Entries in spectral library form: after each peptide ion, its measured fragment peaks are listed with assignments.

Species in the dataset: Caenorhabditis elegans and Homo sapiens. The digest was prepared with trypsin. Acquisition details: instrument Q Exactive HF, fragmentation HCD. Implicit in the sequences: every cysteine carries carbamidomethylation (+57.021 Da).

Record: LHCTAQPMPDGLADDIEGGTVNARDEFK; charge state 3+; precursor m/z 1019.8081
213.087 6 internal PD
223.156 20 a2+
229.099 9 internal PM
234.123 23
251.150 100 b2+
254.159 6
262.084 8 internal CT
268.166 9
270.109 18 internal PDG
294.182 19 y2+
296.196 22
298.097 8 internal HC
315.112 6 internal CTA-H2O
333.124 9 internal CTA
350.150 11
353.218 14
355.196 10
367.233 6
372.260 10
379.234 14
383.191 10 internal PDGL
397.246 10
405.207 7 y3-H2O+
411.180 38 b3+
421.219 6
423.221 5 y3+
441.180 7 internal PMPD
461.181 17 internal CTAQ
512.228 10 b4+
539.242 5
565.256 12 b5-H2O+
569.252 16 internal PDGLAD
583.268 27 b5+
597.298 15 y11++
598.234 14
600.294 14
609.234 6
611.288 5 internal PMPDGL
661.820 10 y12++
683.332 9 a6+
684.284 22
689.278 6
693.316 6 b6-H2O+
694.341 7
711.324 67 b6+
765.391 8 y6+
775.874 8 y14++
797.356 8
833.389 5 y15++
868.907 5 y16++
879.437 16 y7+
880.427 6
912.377 13
921.412 7 b8-H2O+
925.459 8 y17++
926.433 9
939.417 30 b8+
953.960 23 y18++
978.493 11 y8+
982.449 11
1011.462 7 y19++
1051.010 9
1051.494 8 y20-NH3++
1060.001 48 y20++
1079.550 7 y9+
1125.519 7 y21++
1136.563 12 y10+
1156.550 10
1157.557 14
1165.539 8 y22-NH3++
1174.054 43 y22++
1193.590 54 y11+
1195.570 5
1208.520 7 b11+
1229.081 9 y23-H2O++
1229.568 21 y23-NH3++
1257.588 8
1258.609 11
1293.621 5
1304.612 7 y12-H2O+
1322.630 47 y12+
1354.615 6
1371.643 14
1372.636 28
1395.622 5 y26-NH3++
1404.142 14 y26++
1404.619 15
1435.722 21 y13+
1471.714 11
1550.742 17 y14+
1571.771 7
1572.765 25
1622.667 7
1665.769 17 y15+
1671.817 10
1736.822 18 y16+
1906.922 15 y18+
1907.873 9
2118.997 18 y20+
2347.034 8 b23-NH3+
Confidence: 0.99

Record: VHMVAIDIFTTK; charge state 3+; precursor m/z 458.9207
101.072 7
102.055 11
104.054 7 Imm-M
110.072 47 Imm-H
120.081 100 Imm-F
120.091 5
123.117 7
128.107 8
129.102 47 y1-H2O+
130.065 7
130.086 32 y1-NH3+
132.081 6
136.076 16
141.102 7
143.118 10 internal VA-CO
147.113 57 y1+
155.081 5
156.077 5
156.102 5
157.134 6 internal AI-CO
159.092 67
166.061 18
170.060 10
171.112 7 internal VA
173.129 8
175.120 31
183.113 10
183.150 11
185.092 6
185.129 11 internal AI
185.165 7
187.086 10
187.108 11
197.128 5
199.181 12
200.139 5
201.124 98 internal ID-CO
202.107 11
202.180 8
203.121 5
204.134 8
209.140 6 a2+
210.064 5
211.144 7
213.159 5
215.139 5
216.124 13
218.150 15
220.108 16
221.128 8 internal FT-CO
227.177 5
229.118 32 internal ID
230.150 14 y2-H2O+
231.114 19 internal FT-H2O
233.165 9 internal IF-CO
237.135 74 b2+
244.159 7
248.161 46 y2+
249.123 8 internal FT
258.170 6
261.158 7 internal IF
269.107 12 internal HM
272.174 8
274.186 8
284.196 12 internal VAI
285.135 6
297.101 5
301.130 9
305.182 9 y5++
308.172 5
331.235 6
332.160 6
335.701 5
349.208 39 y3+
350.165 8 b3-H2O+
368.175 84 b3+
376.185 6 internal DIF
387.271 5
388.256 10
392.745 5
396.172 8
407.239 5
439.207 15
440.218 5
441.224 5
467.248 35 b4+
478.265 14 y4-H2O+
496.277 51 y4+
501.344 13
502.344 16
510.285 12 a5+
538.281 68 b5+
560.270 5
609.364 14 y5+
615.425 9
651.366 9 b6+
687.408 7
707.372 7
724.390 30 y6+
766.388 10 b7+
Confidence: 0.99

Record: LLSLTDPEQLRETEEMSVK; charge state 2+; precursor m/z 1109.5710
159.113 3
168.065 5
173.128 10 internal LS-CO
175.119 6
197.129 3
199.180 26 a2+
201.124 22 internal LS
204.087 9
227.103 4 internal PE
227.175 31 b2+
244.165 4
246.181 16 y2+
284.161 5 internal SLT-H2O
296.197 25 b3-H2O+
299.173 3
302.172 6 internal SLT
302.717 5
312.155 4
314.207 34 b3+
333.213 23 y3+
355.162 5 internal PEQ
375.200 7
377.146 4
381.289 5
397.247 8
399.188 6
399.297 4
409.279 9 b4-H2O+
415.259 3 internal LSLT
417.199 14 internal SLTD
433.171 4
464.254 15 y4+
510.331 3 b5-H2O+
512.272 6
521.312 5
530.284 4
556.764 4
593.297 10 y5+
625.357 6 b6-H2O+
636.335 5
643.373 10 b6+
656.795 5
659.121 3
666.312 3
722.343 3 y6+
779.384 8 y13-H2O++
788.389 100 y13++
788.555 3
845.907 3 y14++
846.411 4 y14++ isotope
877.940 3 b15++
878.437 5 b15++ isotope
896.428 6 y15++
952.439 3 y8+
952.958 4 y16++
978.494 4
980.477 3 b9-NH3+
983.481 5
987.484 5 y17-H2O++
996.484 19 y17++
1053.027 4 y18++
1087.553 5
1091.540 4
1100.555 8 precursor-H2O++
1112.521 12
1152.602 3
1215.565 4
1221.606 6 y10+
1243.555 7
1244.583 5
1266.712 3 b11+
1312.590 10
1328.599 3
1330.593 9
1349.680 5 y11+
1350.667 4
1401.680 4
1411.673 4
1427.630 3
1429.679 6
1430.652 4
1447.676 5
1478.734 3 y12+
1528.685 6
1557.745 5 y13-H2O+
1558.749 6 y13-NH3+
1575.769 60 y13+
1625.841 6 b14+
1690.801 13 y14+
1691.780 8
1726.891 3 a15+
1754.886 10 b15+
1791.861 13 y15+
1857.933 3 a16+
1885.914 7 b16+
1972.947 6 b17+
1991.948 7 y17+
2044.008 4
2045.051 4
2072.025 4 b18+
Confidence: 0.99